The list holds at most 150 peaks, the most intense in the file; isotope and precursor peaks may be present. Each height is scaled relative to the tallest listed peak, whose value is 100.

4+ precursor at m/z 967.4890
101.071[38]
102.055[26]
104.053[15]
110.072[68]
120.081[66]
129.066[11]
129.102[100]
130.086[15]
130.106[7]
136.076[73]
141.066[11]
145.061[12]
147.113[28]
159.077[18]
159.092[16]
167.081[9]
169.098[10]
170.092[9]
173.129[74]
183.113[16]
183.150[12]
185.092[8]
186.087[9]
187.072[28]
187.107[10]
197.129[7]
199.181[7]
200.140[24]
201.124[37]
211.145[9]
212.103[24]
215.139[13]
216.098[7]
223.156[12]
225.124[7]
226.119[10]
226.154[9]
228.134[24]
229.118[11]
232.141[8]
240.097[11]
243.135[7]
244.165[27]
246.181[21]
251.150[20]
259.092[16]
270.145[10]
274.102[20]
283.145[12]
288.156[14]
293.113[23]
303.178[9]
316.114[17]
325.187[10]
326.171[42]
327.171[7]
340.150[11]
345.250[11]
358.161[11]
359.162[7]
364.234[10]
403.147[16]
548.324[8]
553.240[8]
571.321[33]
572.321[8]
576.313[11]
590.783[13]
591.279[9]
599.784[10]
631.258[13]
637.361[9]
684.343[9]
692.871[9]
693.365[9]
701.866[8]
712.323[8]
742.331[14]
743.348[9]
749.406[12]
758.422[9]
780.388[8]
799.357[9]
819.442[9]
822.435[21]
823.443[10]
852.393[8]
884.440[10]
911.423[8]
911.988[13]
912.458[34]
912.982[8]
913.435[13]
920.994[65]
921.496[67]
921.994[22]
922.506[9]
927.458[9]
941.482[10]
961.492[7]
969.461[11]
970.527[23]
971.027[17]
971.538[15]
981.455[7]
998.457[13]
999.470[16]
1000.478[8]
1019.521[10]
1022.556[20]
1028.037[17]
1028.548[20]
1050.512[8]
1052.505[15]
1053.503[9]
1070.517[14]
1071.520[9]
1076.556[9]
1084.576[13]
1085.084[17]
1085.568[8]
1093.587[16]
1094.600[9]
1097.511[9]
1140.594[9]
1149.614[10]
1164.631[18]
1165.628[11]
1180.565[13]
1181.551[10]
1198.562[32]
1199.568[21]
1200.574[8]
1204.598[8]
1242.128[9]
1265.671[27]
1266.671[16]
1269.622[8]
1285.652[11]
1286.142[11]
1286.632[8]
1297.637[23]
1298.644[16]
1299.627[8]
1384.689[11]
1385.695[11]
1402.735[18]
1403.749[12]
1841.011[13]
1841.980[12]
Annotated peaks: y1 (147.113), y2 (246.181), y3 (345.250), y3 2+ (173.129), y5 (637.361), y7 (822.435), y9 (1022.556), y10 (1093.587), y11 (1164.631), y12 (1265.671), y13 (1402.735), y13 2+ (701.866), y14 2+ (758.422), y17 2+ (920.994), y18 2+ (970.527), y19 2+ (1028.037), y20 2+ (1084.576), y23 2+ (1242.128), y24 2+ (1285.652), b2 (201.124), b3 (288.156), b6 (742.331), b7 (799.357), b9 (969.461), b10 (1070.517), b11 (1198.562), b11 2+ (599.784), b12 (1297.637), y1-H2O (129.102), y1-NH3 (130.086), y10-NH3 (1076.556), y13-NH3 (1385.695), y13-H2O 2+ (692.871), y14-H2O 2+ (749.406), y17-H2O 2+ (911.988), y19-NH3 2+ (1019.521), y21-NH3 2+ (1140.594), b2-H2O (183.113), b3-H2O (270.145), b10-H2O (1052.505), b11-H2O (1180.565), b11-NH3 (1181.551), b11-H2O 2+ (590.783), internal GT-H2O (141.066), internal SG (145.061), internal GT (159.077), internal VS-H2O (169.098), internal PL-CO (183.150), internal GQ (186.087), internal GE (187.072), internal VS (187.107), internal VP (197.129), internal QV-CO (200.140), internal PL (211.145), internal EL-CO (215.139), internal LH-CO (223.156), internal EL-H2O (225.124), internal QV (228.134), internal LD (229.118), internal EL (243.135), internal LH (251.150), internal EE (259.092), internal SGE (274.102), internal YE (293.113), internal GEE (316.114), internal PLD (326.171), internal ELD-H2O (340.150), internal ELD (358.161), internal SGEE (403.147), internal PLDLH (576.313), immonium Q (101.071), immonium E (102.055), immonium M (104.053), immonium H (110.072), immonium Y (136.076), immonium W (159.092), y1-H2O 13C (130.106), internal PLD 13C (327.171), b11-H2O 2+ 13C (591.279), y7 13C (823.443), y17 2+ 13C (921.496), y17 2+ 13C2 (921.994), y18 2+ 13C (971.027), b10-H2O 13C (1053.503), b10 13C (1071.520), y20 2+ 13C (1085.084), y10 13C (1094.600), y11 13C (1165.628), b11 13C (1199.568), b11 13C2 (1200.574), y12 13C (1266.671), b12 13C (1298.644), y13 13C (1403.749)
Call: SLSMWHGLGTQVSGEELDVPLDLHTAASIGQYEVVK
Posterior probability: 99%
Alternative assignments: none
Mods: none; Calculated mass: 3865.9197 Da; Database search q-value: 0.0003

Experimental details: Material from Homo sapiens was analysed. Immunoprecipitation with anti-PAX8, anti-HIF2A or rabbit IgG; on-bead trypsin digestion, C18 cleanup, Dionex Ultimate 3000 UHPLC coupled to Q Exactive. Protein cleavage by trypsin. Fragment spectra were generated by HCD and measured on Q Exactive.